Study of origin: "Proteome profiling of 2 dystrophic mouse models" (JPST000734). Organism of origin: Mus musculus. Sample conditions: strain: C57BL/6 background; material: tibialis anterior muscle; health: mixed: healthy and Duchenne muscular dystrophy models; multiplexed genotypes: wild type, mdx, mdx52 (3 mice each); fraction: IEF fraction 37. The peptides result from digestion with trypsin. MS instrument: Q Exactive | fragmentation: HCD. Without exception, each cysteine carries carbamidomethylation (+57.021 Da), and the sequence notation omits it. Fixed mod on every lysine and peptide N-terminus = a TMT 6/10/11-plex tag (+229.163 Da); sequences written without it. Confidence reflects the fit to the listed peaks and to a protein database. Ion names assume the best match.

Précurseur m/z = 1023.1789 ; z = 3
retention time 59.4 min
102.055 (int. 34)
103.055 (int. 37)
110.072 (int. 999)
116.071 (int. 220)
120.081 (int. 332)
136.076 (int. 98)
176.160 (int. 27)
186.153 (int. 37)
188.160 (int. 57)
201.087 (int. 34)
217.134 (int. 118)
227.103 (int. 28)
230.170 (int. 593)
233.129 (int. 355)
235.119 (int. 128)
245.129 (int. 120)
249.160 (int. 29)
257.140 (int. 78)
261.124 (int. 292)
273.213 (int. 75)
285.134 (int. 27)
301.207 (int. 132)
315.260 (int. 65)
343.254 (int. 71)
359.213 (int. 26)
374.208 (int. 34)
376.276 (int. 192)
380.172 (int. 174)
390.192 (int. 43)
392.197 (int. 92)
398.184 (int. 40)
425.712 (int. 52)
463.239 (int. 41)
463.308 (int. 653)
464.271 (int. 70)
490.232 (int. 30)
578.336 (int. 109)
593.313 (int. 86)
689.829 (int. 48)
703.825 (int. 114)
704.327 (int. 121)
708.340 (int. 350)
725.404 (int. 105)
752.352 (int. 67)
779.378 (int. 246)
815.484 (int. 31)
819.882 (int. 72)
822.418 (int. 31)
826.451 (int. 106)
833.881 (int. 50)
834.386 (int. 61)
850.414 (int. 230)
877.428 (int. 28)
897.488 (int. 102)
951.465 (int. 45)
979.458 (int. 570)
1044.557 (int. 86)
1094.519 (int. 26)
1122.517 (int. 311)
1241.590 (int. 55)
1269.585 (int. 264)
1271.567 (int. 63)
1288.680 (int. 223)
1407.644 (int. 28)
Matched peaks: 376.276 is y(1) +K; 463.308 is y(2) +S; 578.336 is y(3) +D; 725.404 is y(4) +F; 826.451 is y(5) +T; 897.488 is y(6) +A; 1044.557 is y(7) +F; 1288.680 is y(9) +PF; 301.207 is b(1) +A; 464.271 is b(2) +Y; 593.313 is b(3) +E; 708.340 is b(4) +D; 779.378 is b(5) +A; 850.414 is b(6) +A; 979.458 is b(7) +E; 1122.517 is b(8) +E(+14.02); 1269.585 is b(9) +F; 703.825 is b(10) 2+ +H; 752.352 is b(11) 2+ +P; 833.881 is b(12) 2+ +Y; 273.213 is a(1); 822.418 is a(6); 951.465 is a(7); 1094.519 is a(8); 1241.590 is a(9); 201.087 is internal AE; 217.134 is internal PF-CO; 233.129 is internal PY-CO; 235.119 is internal HP; 245.129 is internal PF; 257.140 is internal FH-CO; 261.124 is internal PY; 285.134 is internal FH; 374.208 is internal PYI; 392.197 is internal PFF; 398.184 is internal HPY; 102.055 is imm. E; 110.072 is imm. H; 120.081 is imm. F; 136.076 is imm. Y; 230.170 is cleaved tag; 704.327 is b(10) 2+ M+1; 834.386 is b(12) 2+ M+1
Assignment: AYEDAAEE(+14.02)FHPYIPFFATFDSK (confidence 0.90)
Mass error: +3.0 ppm | Intensity explained: 87% | Bond coverage: 20 of 21 | Protein's organism: Mus musculus | Neutral mass: 3066.515 Da | Stretches of unproven order: P14-F15